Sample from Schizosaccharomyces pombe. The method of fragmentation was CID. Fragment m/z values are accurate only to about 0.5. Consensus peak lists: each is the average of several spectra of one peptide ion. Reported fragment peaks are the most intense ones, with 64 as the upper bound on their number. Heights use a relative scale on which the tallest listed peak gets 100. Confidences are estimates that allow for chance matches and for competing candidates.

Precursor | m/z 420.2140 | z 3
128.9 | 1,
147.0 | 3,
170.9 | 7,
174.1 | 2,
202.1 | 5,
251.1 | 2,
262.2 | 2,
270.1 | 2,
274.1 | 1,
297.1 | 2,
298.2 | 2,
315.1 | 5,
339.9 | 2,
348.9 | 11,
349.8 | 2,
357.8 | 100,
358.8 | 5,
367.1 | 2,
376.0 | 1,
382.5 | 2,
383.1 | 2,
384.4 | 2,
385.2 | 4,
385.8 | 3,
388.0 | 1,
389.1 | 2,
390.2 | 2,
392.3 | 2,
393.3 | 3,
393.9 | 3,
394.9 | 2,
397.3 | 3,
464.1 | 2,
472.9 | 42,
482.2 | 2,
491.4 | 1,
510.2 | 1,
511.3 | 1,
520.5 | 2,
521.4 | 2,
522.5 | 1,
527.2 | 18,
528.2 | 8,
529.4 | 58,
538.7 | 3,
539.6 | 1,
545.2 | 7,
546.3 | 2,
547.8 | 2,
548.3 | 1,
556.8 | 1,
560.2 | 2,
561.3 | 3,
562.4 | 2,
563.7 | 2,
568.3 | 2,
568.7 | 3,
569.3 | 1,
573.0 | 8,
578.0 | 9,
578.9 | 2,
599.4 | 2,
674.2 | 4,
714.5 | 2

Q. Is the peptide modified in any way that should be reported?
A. No, nothing to report.

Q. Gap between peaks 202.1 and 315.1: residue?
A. It works out to 113.0, which fits leucine or isoleucine (L/I) (residue mass 113.1).

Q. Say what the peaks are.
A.
147.0 → y1 +K
357.8 → y6(2+)
472.9 → y8(2+) +DD
529.4 → y9(2+) +L
573.0 → y10(2+) +S
202.1 → b2 +NS
315.1 → b3 +L
545.2 → b5 +DD
348.9 → y6-H2O(2+)
297.1 → b3-H2O
527.2 → b5-H2O
546.3 → b5 iso1

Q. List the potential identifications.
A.
  NSLDDPNLKDK (near certain)